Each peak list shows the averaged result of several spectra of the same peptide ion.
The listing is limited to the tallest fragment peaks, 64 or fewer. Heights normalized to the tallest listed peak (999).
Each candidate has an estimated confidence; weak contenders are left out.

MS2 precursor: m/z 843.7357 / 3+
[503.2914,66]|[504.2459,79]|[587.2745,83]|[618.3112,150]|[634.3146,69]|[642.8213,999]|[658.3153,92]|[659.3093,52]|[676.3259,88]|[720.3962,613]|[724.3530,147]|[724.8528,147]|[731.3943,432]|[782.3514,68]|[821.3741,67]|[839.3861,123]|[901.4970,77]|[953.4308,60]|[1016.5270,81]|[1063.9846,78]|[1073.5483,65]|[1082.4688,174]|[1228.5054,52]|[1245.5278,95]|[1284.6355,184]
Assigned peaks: 503.2914 y5, 618.3112 y6 +D, 731.3943 y7 +L, 901.4970 y9 +GI, 1016.5270 y10 +N[+0.9840], 1073.5483 y11 +G, 1284.6355 y14 +PGG, 642.8213 y14^2+, 724.3530 y15^2+ +Y, 1063.9846 y21^2+, 504.2459 b5, 676.3259 b7 +TA, 839.3861 b8 +Y, 953.4308 b9 +N, 1082.4688 b10 +E, 1245.5278 b11 +Y, 634.3146 y14-NH3^2+, 587.2745 b6-H2O, 658.3153 b7-H2O, 821.3741 b8-H2O, 1228.5054 b11-NH3, 659.3093 b7-H2O isotope, 724.8528 y15^2+ isotope
First choice: SALMTTAYNEYPGGGN[+0.9840]GILDVATGR 0.99
Modified residues: deamidation on N16; Formula: C108H169N29O39S; Backbone bonds with an ion: 13 of 24

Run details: The sample material stems from Zea mays. Spectra were acquired by CID fragmentation.